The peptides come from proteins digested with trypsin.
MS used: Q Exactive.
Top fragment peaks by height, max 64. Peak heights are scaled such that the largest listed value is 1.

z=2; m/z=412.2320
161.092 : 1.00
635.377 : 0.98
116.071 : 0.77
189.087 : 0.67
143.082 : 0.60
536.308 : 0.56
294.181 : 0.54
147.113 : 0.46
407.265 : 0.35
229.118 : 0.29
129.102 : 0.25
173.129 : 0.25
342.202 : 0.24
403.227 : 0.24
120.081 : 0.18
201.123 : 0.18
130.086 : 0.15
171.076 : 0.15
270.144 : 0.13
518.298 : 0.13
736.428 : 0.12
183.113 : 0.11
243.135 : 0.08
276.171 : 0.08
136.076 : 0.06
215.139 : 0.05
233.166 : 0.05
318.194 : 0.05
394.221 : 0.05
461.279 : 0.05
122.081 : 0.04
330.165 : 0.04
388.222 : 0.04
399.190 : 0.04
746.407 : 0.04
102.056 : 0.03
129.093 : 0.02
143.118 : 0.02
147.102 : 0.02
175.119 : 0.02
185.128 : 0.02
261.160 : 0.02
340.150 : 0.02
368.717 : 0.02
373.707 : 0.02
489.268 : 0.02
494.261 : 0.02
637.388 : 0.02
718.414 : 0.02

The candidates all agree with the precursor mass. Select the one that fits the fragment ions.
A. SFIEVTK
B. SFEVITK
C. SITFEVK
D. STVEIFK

The peptide is STVEIFK (D).

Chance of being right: 0.99
Interpreted peaks:
m/z 102.06: immonium E
m/z 120.08: immonium F
m/z 129.10: y1-H2O+
m/z 130.09: y1-NH3+
m/z 147.11: y1+
m/z 161.09: a2+
m/z 171.08: b2-H2O+
m/z 173.13: TV-CO internal
m/z 183.11: TV-H2O internal
m/z 189.09: b2+
m/z 201.12: TV internal
m/z 215.14: EI-CO internal
m/z 229.12: VE internal
m/z 233.17: IF-CO internal
m/z 243.14: EI internal
m/z 261.16: IF internal
m/z 270.14: b3-H2O+
m/z 276.17: y2-H2O+
m/z 294.18: y2+
m/z 318.19: y5++
m/z 330.17: TVE internal
m/z 342.20: VEI internal
m/z 368.72: y6++
m/z 399.19: b4-H2O+
m/z 403.23: p-H2O++
m/z 407.27: y3+
m/z 489.27: VEIF internal
m/z 518.30: y4-H2O+
m/z 536.31: y4+
m/z 635.38: y5+
m/z 718.41: y6-H2O+
m/z 736.43: y6+